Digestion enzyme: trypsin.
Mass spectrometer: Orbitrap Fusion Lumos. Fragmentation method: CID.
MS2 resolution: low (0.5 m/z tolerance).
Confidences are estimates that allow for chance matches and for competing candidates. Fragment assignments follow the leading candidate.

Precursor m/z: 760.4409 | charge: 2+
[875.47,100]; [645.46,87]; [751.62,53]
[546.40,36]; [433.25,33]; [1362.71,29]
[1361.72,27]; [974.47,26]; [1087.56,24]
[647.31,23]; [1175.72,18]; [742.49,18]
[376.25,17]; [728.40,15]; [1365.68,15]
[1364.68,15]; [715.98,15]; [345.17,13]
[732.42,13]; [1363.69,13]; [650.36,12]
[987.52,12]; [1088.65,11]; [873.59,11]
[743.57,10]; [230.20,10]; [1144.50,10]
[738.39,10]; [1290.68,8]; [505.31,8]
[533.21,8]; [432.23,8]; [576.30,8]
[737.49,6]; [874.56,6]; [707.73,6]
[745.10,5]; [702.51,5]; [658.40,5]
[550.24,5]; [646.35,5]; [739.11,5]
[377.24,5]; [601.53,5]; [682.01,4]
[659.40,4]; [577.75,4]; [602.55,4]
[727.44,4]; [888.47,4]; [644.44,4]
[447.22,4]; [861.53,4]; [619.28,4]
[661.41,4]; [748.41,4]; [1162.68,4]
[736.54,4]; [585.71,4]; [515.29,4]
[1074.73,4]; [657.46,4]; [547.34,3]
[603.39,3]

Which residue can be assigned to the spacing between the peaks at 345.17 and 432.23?
A gap of 87.06 fits serine (S), residue mass 87.03.

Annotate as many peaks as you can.
y1 at 376.25, y2 at 433.25, y3 at 546.40, y4 at 645.46, y6 at 873.59, y7 at 987.52, y8 at 1088.65, y9 at 1175.72, b1 at 345.17, b2 at 432.23, b3 at 533.21, b4 at 647.31, b6 at 875.47, b7 at 974.47, b8 at 1087.56, b9 at 1144.50, y5-H2O at 742.49, b3-H2O at 515.29, a3 at 505.31, a4 at 619.28, a5 at 732.42, prec-H2O++ at 751.62, y1 isotope at 377.24, y3 isotope at 547.34, y4 isotope at 646.35, y5-H2O isotope at 743.57, y6 isotope at 874.56

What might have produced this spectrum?
#1 [+229.1629]-DSTNLDVLGK[+229.1629]	0.99

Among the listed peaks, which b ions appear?
b1, b2, b3, b4, b6, b7, b8 and b9.

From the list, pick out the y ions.
y1, y2, y3, y4, y6, y7, y8 and y9.

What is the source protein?
Dual specificity protein phosphatase 7 (DUSP7, Q16829), residues 259 to 268.

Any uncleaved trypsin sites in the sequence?
No site was missed.